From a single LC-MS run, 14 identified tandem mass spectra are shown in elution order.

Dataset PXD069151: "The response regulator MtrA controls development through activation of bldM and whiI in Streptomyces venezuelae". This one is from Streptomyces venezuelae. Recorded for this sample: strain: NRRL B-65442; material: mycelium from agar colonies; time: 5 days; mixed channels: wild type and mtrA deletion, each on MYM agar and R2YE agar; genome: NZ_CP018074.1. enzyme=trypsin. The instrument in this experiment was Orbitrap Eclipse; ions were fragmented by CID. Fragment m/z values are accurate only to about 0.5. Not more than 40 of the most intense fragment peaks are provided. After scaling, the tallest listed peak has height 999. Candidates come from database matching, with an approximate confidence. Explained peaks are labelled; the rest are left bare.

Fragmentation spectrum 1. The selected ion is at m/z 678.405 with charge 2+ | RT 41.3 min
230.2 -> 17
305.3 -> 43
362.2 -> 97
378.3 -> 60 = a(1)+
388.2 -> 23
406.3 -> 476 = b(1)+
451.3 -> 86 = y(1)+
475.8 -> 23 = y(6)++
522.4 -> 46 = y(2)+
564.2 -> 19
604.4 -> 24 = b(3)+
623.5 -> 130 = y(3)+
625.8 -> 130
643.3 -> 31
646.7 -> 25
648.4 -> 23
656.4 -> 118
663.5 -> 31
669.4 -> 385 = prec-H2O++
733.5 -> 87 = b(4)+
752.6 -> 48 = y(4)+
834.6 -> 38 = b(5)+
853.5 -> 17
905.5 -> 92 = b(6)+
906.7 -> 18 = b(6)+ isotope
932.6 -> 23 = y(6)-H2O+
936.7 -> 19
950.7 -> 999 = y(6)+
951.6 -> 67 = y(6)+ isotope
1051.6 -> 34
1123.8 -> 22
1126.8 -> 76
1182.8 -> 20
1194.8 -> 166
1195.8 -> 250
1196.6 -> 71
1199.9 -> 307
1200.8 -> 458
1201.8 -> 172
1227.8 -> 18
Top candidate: [TMTpro]-TPTETAK[TMTpro] - firm, 99%
Intensity explained: 54%
Bonds covered: 5 of 6

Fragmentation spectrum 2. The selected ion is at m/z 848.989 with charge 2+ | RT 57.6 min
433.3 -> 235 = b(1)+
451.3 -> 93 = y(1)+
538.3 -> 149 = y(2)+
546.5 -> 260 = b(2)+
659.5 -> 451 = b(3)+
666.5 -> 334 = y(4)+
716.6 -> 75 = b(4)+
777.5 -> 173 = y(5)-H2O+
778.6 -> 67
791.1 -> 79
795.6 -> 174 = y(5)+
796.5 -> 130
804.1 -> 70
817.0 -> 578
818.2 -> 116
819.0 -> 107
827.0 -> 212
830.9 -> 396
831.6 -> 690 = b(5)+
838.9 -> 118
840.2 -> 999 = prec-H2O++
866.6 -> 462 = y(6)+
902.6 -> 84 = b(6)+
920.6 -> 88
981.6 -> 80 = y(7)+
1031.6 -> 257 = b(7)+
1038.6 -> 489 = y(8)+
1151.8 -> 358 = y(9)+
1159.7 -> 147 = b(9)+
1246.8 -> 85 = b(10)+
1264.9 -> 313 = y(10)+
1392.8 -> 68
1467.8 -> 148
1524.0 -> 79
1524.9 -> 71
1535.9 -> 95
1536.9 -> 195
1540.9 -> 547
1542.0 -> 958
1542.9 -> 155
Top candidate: [TMTpro]-QLIGDAEGASK[TMTpro] - firm, 99%
Intensity explained: 58%
Bonds covered: 9 of 10

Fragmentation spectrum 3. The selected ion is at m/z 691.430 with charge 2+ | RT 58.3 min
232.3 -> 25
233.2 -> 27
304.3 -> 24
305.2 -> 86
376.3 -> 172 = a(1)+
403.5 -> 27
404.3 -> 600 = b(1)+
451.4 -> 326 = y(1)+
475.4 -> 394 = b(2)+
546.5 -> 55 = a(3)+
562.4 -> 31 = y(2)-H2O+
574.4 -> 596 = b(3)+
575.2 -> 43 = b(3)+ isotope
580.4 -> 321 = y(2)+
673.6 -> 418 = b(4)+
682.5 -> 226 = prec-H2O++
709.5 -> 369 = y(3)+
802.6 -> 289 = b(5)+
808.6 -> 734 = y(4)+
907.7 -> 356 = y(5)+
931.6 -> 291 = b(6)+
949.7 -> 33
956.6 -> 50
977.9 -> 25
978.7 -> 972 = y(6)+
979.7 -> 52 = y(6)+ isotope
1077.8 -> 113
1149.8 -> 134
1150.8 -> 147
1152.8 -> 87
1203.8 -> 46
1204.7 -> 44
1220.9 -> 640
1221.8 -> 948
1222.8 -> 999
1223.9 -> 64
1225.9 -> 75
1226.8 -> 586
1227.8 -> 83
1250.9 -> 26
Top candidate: [TMTpro]-VAVVEEK[TMTpro] - firm, 99%
Intensity explained: 59%
Bonds covered: 6 of 6

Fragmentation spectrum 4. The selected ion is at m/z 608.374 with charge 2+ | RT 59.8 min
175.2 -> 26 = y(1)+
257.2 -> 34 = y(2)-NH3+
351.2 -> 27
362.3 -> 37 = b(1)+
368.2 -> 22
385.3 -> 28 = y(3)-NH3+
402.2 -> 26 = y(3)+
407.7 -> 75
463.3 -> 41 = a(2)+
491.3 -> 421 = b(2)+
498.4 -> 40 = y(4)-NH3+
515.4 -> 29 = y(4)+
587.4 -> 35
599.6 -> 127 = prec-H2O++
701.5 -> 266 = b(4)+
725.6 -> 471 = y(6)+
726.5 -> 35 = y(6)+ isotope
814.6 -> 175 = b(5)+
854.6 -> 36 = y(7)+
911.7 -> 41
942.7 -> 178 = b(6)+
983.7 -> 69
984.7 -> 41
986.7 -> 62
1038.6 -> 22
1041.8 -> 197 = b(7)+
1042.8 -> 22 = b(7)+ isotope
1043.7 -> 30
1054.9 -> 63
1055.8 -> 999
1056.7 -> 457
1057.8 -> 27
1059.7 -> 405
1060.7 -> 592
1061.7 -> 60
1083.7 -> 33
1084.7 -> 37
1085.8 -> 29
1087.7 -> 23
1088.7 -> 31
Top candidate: [TMTpro]-GEPILQVR - firm, 99%
Intensity explained: 41%
Bonds covered: 6 of 7

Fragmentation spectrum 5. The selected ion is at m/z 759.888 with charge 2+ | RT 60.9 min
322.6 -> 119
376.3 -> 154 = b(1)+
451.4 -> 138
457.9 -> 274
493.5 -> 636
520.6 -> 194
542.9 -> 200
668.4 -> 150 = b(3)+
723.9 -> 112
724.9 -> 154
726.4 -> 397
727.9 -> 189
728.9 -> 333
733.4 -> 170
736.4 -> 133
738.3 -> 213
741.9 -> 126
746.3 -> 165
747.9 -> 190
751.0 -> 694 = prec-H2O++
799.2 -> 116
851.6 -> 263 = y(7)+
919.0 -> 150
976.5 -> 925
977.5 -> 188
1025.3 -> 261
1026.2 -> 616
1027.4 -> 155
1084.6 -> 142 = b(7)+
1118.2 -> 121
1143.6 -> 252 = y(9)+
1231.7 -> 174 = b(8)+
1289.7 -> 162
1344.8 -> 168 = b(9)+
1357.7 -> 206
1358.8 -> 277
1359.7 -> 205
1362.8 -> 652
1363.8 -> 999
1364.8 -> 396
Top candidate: [TMTpro]-AYEQC[Carbamidomethyl]AGFLR - good, 90%
Intensity explained: 18%
Bonds covered: 5 of 9

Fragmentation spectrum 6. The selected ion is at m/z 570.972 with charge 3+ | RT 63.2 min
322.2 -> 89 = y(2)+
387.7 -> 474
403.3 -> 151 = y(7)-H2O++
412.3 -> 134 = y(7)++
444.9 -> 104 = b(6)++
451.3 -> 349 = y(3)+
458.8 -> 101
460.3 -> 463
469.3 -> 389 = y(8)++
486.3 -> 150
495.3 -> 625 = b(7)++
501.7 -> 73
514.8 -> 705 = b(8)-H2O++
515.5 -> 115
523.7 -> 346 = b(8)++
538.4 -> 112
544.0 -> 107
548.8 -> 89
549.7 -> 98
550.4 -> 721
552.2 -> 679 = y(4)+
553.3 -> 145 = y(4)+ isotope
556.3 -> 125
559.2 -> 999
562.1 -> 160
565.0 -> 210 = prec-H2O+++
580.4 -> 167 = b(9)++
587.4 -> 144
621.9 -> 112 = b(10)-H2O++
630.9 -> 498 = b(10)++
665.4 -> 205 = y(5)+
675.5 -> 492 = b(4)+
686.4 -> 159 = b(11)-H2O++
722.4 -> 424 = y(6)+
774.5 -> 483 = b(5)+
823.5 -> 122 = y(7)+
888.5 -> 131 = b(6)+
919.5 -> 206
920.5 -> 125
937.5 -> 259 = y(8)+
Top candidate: [TMTpro]-AADLVNTGLTEM[Oxidation]R - firm, 99%
Intensity explained: 62%
Bonds covered: 8 of 12

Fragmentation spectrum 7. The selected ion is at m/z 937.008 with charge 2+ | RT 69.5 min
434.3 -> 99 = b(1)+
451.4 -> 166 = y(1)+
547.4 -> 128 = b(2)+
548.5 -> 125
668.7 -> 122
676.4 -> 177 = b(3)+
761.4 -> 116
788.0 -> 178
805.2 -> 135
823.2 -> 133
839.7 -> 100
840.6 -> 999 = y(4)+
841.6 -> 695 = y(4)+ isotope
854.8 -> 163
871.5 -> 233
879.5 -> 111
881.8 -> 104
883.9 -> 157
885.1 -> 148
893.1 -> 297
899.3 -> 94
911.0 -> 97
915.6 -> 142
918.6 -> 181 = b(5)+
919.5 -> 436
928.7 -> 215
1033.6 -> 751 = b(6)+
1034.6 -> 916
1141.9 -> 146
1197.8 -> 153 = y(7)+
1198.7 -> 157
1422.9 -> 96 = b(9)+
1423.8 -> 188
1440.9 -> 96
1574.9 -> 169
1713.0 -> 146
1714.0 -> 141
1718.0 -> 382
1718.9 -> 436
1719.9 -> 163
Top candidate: [TMTpro]-EIELEDPYEK[TMTpro] - firm, 99%
Intensity explained: 36%
Bonds covered: 6 of 9

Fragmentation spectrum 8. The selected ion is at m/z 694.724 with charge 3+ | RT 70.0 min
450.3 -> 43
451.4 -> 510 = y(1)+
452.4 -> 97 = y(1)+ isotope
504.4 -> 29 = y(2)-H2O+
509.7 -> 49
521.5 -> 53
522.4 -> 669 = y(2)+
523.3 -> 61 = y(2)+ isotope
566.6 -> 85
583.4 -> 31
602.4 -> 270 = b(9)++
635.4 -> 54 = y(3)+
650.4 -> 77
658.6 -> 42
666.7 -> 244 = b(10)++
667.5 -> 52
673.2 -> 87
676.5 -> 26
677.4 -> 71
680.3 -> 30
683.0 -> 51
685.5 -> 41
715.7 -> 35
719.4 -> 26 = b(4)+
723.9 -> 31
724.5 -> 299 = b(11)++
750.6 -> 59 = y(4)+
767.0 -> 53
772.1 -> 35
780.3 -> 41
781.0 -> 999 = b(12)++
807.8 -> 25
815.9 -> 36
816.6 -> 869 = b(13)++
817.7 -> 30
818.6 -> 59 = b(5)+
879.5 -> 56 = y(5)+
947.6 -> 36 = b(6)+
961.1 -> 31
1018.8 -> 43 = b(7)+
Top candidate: [TMTpro]-TAEIVEANAEDIAK[TMTpro] - firm, 99%
Intensity explained: 81%
Bonds covered: 9 of 13

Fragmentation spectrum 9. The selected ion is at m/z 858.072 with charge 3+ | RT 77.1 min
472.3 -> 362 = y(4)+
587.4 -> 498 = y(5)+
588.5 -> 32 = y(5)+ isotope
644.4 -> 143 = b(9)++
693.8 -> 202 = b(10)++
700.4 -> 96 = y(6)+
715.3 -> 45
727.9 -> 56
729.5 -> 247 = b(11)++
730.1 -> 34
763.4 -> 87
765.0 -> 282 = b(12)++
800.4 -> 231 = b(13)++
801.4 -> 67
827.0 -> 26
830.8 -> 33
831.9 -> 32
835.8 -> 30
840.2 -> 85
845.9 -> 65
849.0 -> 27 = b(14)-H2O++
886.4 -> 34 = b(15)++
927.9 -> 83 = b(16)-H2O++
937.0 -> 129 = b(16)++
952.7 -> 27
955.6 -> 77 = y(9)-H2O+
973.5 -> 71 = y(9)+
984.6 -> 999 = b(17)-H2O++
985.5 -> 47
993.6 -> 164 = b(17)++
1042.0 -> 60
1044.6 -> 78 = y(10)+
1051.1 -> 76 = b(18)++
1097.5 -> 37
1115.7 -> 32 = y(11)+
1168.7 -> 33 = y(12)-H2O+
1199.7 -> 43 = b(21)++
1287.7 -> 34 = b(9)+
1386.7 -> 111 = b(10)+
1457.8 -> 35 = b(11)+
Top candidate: [TMTpro]-DASM[Oxidation]AM[Oxidation]C[Carbamidomethyl]ALVAAADGTIDPAER - good, 90%
Intensity explained: 85%
Bonds covered: 10 of 21

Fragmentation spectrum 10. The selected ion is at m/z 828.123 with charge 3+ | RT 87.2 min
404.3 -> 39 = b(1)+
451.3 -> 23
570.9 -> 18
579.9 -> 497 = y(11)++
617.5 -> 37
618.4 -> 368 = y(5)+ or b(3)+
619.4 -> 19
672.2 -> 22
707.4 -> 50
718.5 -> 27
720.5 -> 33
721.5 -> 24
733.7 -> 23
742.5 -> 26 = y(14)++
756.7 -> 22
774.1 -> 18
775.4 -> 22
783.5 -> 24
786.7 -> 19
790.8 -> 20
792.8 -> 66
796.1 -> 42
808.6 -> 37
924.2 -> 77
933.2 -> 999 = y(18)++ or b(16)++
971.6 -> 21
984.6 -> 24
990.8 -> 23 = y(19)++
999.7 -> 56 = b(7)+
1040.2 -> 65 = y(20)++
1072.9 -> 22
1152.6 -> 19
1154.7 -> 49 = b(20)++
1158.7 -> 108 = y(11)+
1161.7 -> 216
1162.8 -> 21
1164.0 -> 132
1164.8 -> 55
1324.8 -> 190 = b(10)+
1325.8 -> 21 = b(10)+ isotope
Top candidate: [TMTpro]-VVDPLGNPIDGLGEIATEGRR - good, 90%
Intensity explained: 68%
Bonds covered: 5 of 20

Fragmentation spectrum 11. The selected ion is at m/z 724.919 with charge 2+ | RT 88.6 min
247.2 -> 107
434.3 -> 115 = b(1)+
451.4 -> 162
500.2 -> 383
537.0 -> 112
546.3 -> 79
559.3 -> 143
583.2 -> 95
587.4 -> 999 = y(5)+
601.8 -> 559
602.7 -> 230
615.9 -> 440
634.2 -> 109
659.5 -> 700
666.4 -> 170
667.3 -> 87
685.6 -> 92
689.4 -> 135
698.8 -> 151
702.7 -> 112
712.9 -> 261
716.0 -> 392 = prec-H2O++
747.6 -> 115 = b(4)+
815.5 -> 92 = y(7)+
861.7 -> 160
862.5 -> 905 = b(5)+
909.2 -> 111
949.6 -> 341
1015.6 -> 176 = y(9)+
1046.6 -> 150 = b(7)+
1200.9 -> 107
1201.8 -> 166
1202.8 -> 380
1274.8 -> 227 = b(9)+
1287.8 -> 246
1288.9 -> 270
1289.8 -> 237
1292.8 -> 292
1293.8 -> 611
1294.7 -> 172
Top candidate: [TMTpro]-ESLLDALVER - firm, 98%
Intensity explained: 31%
Bonds covered: 6 of 9

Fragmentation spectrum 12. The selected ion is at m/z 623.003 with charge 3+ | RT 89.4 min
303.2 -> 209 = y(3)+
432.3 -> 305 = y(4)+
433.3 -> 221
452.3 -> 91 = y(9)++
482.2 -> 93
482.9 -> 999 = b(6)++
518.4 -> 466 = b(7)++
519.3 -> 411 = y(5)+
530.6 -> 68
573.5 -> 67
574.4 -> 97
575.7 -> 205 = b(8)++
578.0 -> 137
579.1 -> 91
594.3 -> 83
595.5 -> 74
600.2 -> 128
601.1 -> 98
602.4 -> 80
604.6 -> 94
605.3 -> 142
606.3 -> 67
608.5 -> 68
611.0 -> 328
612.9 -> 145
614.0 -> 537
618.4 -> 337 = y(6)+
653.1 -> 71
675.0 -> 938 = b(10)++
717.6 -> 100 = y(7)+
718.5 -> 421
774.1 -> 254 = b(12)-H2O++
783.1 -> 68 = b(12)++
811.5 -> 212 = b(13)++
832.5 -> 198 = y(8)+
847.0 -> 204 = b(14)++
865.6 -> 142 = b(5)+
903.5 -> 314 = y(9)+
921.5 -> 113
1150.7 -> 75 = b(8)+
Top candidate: [TMTpro]-QVFDAVADVVSEGAR - firm, 99%
Intensity explained: 63%
Bonds covered: 10 of 14

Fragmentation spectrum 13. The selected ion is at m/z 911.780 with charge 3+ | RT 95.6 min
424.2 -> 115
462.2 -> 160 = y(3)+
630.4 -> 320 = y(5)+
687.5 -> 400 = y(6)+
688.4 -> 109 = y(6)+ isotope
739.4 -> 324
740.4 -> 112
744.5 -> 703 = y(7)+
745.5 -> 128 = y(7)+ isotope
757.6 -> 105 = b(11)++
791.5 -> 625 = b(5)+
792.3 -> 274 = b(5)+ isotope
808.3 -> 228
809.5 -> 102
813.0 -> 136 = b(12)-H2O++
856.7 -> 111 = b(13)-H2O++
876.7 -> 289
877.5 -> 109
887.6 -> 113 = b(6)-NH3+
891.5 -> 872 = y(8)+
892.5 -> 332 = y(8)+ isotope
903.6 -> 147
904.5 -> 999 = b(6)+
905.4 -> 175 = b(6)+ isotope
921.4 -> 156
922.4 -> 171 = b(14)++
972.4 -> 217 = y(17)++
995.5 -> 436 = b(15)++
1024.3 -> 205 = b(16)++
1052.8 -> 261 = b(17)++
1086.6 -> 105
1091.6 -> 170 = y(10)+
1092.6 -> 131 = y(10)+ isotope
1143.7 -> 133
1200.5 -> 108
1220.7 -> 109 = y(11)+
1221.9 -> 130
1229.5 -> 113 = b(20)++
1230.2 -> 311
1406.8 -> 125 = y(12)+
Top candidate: [TMTpro]-GENGELPPNDWESIFGGPAWTR - good, 90%
Intensity explained: 76%
Bonds covered: 11 of 21

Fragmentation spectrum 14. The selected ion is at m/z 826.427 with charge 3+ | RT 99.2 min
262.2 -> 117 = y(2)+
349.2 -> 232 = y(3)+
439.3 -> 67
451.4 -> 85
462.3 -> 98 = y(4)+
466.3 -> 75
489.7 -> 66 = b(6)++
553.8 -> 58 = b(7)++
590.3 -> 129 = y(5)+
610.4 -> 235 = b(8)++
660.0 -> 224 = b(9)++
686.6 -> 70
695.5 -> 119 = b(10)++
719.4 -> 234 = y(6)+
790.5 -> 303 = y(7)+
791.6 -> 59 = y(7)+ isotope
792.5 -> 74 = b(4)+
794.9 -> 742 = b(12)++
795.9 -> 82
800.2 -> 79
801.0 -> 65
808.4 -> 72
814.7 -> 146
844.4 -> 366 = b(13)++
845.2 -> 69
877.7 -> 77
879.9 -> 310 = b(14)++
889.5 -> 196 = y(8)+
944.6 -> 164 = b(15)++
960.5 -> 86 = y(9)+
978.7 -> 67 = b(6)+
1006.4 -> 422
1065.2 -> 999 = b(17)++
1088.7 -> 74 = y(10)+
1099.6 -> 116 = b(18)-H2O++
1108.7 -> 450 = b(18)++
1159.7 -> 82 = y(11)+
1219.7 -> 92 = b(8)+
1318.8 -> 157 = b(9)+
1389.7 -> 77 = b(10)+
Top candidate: [TMTpro]-NPEM[Oxidation]DAQLVAQAVAEQLSSR - firm, 99%
Intensity explained: 82%
Bonds covered: 14 of 19